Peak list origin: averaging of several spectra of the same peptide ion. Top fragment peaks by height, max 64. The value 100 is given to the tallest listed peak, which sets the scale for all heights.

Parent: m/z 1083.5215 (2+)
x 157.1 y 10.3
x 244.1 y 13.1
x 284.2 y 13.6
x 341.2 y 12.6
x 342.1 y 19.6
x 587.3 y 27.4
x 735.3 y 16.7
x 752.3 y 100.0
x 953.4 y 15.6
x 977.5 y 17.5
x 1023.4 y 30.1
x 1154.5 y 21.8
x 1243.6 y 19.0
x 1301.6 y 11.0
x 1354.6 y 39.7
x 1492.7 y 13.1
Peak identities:
752.3,y6+
1023.4,y9+ +ASI
1154.5,y10+ +M
1354.6,y12+ +IS
977.5,y17++
1301.6,b12+
157.1,y1-H2O+
735.3,y6-NH3+
342.1,b3-H2O+
Rank 1: LVFEADHISMASIPGMYER (confidence 90%)
Mods: none; Elemental formula: C96H148N24O29S2; Monoisotopic mass: 2165.0285 Da; Intensity explained: 70%; Order not shown by the fragments: L1-V2, F3-H7, I8-S9, A11-S12, P14-R19

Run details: The sample under study is from Zea mays. The experiment used HCD for fragmentation. The fragment scans are low resolution (about ±0.5 m/z).